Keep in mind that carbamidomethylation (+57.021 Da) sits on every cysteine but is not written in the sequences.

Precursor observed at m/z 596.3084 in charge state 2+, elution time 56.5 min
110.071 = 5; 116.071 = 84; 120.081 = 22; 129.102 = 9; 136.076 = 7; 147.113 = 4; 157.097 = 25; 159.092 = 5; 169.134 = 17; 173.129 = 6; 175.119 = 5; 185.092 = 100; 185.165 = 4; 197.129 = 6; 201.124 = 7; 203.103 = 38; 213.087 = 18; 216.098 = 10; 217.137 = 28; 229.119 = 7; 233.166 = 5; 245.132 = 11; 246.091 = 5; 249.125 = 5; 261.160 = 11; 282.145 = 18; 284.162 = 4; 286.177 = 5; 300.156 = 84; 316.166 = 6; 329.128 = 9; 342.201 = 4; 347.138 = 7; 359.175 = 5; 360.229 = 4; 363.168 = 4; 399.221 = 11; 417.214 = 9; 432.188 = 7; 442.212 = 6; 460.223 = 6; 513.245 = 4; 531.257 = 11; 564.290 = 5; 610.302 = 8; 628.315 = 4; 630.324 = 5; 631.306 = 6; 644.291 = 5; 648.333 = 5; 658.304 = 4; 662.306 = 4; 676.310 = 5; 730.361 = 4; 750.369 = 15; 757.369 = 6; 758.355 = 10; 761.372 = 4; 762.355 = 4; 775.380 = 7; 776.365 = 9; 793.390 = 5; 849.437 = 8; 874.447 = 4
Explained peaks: {"116.071": "y1+ +P", "203.103": "y2+ +S", "300.156": "y3+ +P", "399.221": "y4+ +V", "245.132": "b2+ +IM", "359.175": "b3+ +N", "460.223": "b4+ +T", "793.390": "b7+ +FSV", "185.092": "y2-H2O+", "282.145": "y3-H2O+", "442.212": "b4-H2O+", "676.310": "b6-H2O+", "775.380": "b7-H2O+", "776.365": "b7-NH3+", "874.447": "b8-H2O+", "217.137": "a2+", "169.134": "int(VP-CO)", "197.129": "int(VP)", "216.098": "int(NT)", "246.091": "int(MN)", "249.125": "int(TF)", "284.162": "int(VPS)", "286.177": "int(SVV)", "329.128": "int(MNT-H2O)", "347.138": "int(MNT)", "363.168": "int(NTF)", "120.081": "immonium F"}
Rank 1: IMNTFSVVPSP 0.99
Modifications: none
Elemental formula: C54H86N12O16S
Precursor mass error: +1.4 ppm
Intensity explained: 66%
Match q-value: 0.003

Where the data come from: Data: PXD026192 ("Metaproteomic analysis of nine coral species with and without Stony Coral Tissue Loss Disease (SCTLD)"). Sample conditions: organism: Dichocoenia stokesii; material: coral nubbin (tissue with skeleton). Digest: trypsin. The experiment used Orbitrap Fusion Lumos as its mass spectrometer.